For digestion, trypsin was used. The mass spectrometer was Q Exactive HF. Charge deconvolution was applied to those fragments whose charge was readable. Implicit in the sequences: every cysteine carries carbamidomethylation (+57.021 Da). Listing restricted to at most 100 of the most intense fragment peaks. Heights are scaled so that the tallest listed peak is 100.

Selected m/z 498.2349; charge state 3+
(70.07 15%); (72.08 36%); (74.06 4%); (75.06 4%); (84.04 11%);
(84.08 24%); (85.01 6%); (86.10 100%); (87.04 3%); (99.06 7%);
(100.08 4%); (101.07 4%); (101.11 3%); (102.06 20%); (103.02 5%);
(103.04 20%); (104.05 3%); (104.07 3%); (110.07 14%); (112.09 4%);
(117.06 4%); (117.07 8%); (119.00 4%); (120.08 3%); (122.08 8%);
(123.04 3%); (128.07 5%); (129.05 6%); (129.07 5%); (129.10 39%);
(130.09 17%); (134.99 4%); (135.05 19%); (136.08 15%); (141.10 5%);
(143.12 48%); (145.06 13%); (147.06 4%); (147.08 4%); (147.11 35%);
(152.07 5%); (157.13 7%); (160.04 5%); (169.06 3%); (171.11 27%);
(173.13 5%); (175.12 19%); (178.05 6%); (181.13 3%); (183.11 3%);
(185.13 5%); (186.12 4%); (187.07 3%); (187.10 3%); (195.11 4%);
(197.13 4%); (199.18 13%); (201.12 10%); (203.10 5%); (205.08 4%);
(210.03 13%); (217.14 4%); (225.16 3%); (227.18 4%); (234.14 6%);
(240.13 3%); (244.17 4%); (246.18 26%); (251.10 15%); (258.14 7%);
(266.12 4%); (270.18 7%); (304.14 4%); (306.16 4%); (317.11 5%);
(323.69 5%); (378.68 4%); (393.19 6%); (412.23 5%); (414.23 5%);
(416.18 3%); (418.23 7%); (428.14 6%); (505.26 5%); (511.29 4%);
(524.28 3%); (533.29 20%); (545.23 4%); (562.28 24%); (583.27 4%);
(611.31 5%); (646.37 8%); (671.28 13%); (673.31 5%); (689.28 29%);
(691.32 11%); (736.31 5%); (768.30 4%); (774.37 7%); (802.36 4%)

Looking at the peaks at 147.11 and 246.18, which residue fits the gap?
The distance between the peaks is 99.07, which fits the residue mass of valine (V), 99.07.

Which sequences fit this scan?
GSSARDDIEGSGDVK 99%

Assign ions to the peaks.
86.10 → imm L/I
129.10 → y1-H2O+
72.08 → imm V
147.11 → y1+
689.28 → b7+
246.18 → y2+
562.28 → y6+
84.08 → imm K-NH3
102.06 → imm E
130.09 → y1-NH3+
671.28 → b7-H2O+
145.06 → b2+
84.04 → imm E-H2O
691.32 → y7+
117.07 → a2+
774.37 → a8+
418.23 → y4+
505.26 → y5+
317.11 → int GSGD
673.31 → y7-H2O+
74.06 → y1++
112.09 → imm R-NH3
802.36 → b8+
101.11 → imm K